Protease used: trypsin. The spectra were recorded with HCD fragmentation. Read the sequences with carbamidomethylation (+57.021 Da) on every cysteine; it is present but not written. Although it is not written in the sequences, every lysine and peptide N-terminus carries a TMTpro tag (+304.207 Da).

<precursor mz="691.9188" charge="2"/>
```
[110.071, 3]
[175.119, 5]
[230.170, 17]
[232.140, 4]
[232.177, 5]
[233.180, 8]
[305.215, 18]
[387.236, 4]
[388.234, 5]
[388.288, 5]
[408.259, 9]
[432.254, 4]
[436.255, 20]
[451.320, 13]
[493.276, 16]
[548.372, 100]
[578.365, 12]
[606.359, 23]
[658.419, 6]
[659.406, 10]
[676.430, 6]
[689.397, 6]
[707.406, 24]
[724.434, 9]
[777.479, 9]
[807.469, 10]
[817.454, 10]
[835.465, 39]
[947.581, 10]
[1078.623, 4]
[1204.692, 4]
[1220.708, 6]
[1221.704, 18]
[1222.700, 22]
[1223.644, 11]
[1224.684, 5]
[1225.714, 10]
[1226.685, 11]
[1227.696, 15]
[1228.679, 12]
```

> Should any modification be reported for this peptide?
Nope.

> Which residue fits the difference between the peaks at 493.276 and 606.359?
The difference is 113.083, which corresponds to leucine or isoleucine (L/I), residue mass 113.084.

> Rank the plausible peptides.
- MGLTQPK (very high)

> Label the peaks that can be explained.
451.320 = y1, 548.372 = y2, 676.430 = y3, 777.479 = y4, 947.581 = y6, 436.255 = b1, 493.276 = b2, 606.359 = b3, 707.406 = b4, 835.465 = b5, 658.419 = y3-H2O, 659.406 = y3-NH3, 689.397 = b4-H2O, 817.454 = b5-H2O, 408.259 = a1, 578.365 = a3, 807.469 = a5, 305.215 = intact tag